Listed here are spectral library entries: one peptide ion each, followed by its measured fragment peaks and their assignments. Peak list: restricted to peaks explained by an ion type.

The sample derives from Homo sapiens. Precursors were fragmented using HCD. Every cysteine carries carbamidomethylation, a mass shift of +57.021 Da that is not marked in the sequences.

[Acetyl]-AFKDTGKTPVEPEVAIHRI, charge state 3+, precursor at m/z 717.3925
169.134|273 internal PV-CO
181.097|25 internal TP-H2O
185.128|22 internal AI
186.123|82 internal GK
197.128|168 internal PV
199.107|113 internal TP
227.102|181 internal EP
261.123|44 b2
276.171|126 internal FK
287.171|25 internal TGK
288.203|73 y2
298.176|24 internal TPV
326.171|182 internal PVE
388.220|40 internal TGKT
397.210|49 internal PEVA
408.236|47 y3-NH3
425.261|162 y3
427.217|27 internal TPVE
446.231|23 b8++
467.777|151 y8++
486.233|47 b4-H2O
504.245|139 b4
523.293|68 y9-H2O++
538.347|132 y4
587.284|20 b5-H2O
605.296|83 b5
609.384|294 y5
662.314|23 b6
708.451|283 y6
790.408|70 b7
837.497|146 y7
891.457|74 b8
917.518|45 y8-NH3
934.546|999 y8
1045.580|65 y9-H2O
1063.587|200 y9
1162.662|51 y10
1216.627|53 b11
1259.710|244 y11
Confidence: confident

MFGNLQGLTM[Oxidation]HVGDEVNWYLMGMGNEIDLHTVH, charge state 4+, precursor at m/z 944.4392
101.072|55 imm Q
102.056|55 imm E
104.053|477 imm M
110.072|255 imm H
120.081|428 imm F
136.076|626 imm Y
156.077|433 y1
159.092|747 imm W
172.072|99 internal GN
201.124|77 internal TV
228.135|49 internal NL
242.150|49 internal LQ
251.122|999 a2
255.145|71 y2
273.135|62 internal NW-CO
277.155|42 internal YL
279.117|281 b2
285.156|77 internal GNL
301.131|116 internal NW
319.141|125 internal FGN
336.138|118 b3
356.193|135 y3
432.225|51 internal FGNL
433.155|49 b4-NH3
450.181|102 b4
464.194|71 internal NWY
493.253|182 y4
535.271|61 a5
546.236|52 b5-NH3
563.266|106 b5
567.782|67 y10++
606.337|137 y5
661.812|86 y12++
674.298|51 b6-NH3
721.365|163 y6
727.333|70 y13++
783.874|46 y14++
834.452|109 y7
873.403|42 b16++
930.424|76 b17++
963.495|55 y8
1015.462|47 y17++
1023.463|71 b18++
1077.537|60 y9
1134.557|213 y10
1265.593|60 y11
1322.620|213 y12
1453.661|90 y13
1566.745|52 y14
Confidence: probable
Alternatives: MFGNLQGLTMHVGDEVNWYLM[Oxidation]GMGNEIDLHTVH (unlikely)